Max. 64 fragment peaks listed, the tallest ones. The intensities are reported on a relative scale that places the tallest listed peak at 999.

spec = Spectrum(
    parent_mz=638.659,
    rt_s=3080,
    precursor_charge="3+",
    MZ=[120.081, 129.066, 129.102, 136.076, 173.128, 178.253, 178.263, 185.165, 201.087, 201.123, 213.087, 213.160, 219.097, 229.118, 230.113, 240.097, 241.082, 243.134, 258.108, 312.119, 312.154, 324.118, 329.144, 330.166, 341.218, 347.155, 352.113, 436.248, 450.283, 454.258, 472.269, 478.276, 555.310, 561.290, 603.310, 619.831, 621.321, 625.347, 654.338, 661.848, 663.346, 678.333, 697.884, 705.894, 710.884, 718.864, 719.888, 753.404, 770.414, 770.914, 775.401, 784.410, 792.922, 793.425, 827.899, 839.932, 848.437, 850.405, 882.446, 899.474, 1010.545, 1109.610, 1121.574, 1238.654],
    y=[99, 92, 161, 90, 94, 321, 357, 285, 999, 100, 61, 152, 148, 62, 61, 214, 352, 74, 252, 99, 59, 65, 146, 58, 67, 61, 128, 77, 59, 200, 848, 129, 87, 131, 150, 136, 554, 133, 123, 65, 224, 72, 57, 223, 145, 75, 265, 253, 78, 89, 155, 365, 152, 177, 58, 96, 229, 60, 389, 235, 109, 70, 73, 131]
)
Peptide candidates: {"VIQHFQEKVESLEQEA": "99%"}
PTMs: none
Share of listed intensity explained: 54%
Order not shown by the fragments: V1-I2, E15-A16
Peaks accounted for: 219.097 = y2, 347.155 = y3, 213.160 = b2, 341.218 = b3, 478.276 = b4, 625.347 = b5, 753.404 = b6, 882.446 = b7, 1010.545 = b8, 1109.610 = b9, 555.310 = b9^2, 1238.654 = b10, 619.831 = b10^2, 663.346 = b11^2, 719.888 = b12^2, 784.410 = b13^2, 848.437 = b14^2, 201.087 = y2-H2O, 329.144 = y3-H2O, 654.338 = b11-H2O^2, 710.884 = b12-H2O^2, 775.401 = b13-H2O^2, 839.932 = b14-NH3^2, 185.165 = a2, 450.283 = a4, 173.128 = int SL-CO, 201.123 = int SL, 229.118 = int VE, 230.113 = int QE-CO, 240.097 = int QE-H2O, 243.134 = int LE, 258.108 = int QE, 312.154 = int ESL-H2O, 330.166 = int ESL, 120.081 = imm F

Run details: The sample comes from Homo sapiens. Recorded for this sample: material: brain tumor tissue; clinical group: medulloblastoma; extract: HLA class II immunoprecipitation (Tü39 and L243). Proteolytic digestion was not part of the sample preparation. The mass spectrometer used was Orbitrap Fusion Lumos, with HCD as the fragmentation method.